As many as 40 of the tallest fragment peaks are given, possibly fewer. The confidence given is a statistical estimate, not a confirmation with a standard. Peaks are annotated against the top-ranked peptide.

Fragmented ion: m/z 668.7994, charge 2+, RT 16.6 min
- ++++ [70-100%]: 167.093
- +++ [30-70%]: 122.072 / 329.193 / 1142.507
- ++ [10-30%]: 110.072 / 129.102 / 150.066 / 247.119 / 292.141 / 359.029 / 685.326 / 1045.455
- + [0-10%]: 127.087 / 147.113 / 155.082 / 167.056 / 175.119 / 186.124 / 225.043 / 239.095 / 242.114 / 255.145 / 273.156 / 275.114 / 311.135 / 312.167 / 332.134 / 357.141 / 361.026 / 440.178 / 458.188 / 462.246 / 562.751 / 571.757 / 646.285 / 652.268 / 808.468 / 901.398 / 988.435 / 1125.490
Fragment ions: 167.093: a1, 329.193: y3, 1142.507: y12, 685.326: y7, 1045.455: y11, 292.141: b2, 110.072: imm H, 155.082: int. PG, 175.119: y1, 571.757: y12++, 242.114: int. PGS, 458.188: int. PGSSE, 357.141: int. PGSD, 988.435: y10, 312.167: y3-NH3, 901.398: y9, 652.268: b6, 127.087: int. PG-CO, 255.145: y2-NH3, 1125.490: y12-NH3, 562.751: y12-H2O++
First choice: [+57.0215]-HPGSSEPGSDGPR (50%); else H[+57.0215]PGSSEPGSDGPR (40%)
Positional isomers that this scan does not fully resolve.
Precursor neutral mass: 1335.584 Da

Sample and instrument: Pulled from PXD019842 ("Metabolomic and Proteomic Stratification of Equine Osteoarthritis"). Sample species: Equus caballus. Conditions of this sample: material: synovial fluid; extract: native (no depletion). Protease used: trypsin. Analysis was carried out on Q Exactive.